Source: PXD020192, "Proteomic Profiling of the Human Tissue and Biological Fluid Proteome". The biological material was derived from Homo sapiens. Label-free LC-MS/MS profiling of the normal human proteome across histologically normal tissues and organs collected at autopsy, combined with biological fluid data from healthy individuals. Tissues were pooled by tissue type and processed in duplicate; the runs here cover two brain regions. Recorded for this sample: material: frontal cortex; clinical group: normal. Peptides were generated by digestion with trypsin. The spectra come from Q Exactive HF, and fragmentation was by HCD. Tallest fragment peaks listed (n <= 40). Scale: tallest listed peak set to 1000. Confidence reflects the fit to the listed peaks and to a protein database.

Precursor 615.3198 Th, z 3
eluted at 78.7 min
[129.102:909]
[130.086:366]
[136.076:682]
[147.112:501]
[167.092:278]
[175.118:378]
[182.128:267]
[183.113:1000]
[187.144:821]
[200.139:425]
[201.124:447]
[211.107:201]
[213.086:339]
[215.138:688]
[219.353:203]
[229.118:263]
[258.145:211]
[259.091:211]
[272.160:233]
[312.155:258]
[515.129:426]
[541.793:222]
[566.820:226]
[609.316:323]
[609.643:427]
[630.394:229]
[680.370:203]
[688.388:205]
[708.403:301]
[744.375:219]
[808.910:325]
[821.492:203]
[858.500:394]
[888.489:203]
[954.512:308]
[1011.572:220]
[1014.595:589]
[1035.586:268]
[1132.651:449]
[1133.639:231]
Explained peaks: 147.112 (y1), 167.092 (y3 2+), 688.388 (y6), 888.489 (y8), 541.793 (y9 2+), 808.910 (y13 2+), 129.102 (y1-H2O), 130.086 (y1-NH3), 258.145 (y2-H2O), 211.107 (b2-NH3), 200.139 (a2), 609.316 (prec-H2O 3+), 609.643 (prec-NH3 3+), 136.076 (imm Y)
Sequence: QVEELYH(+57.02)SLLELGEK (40%)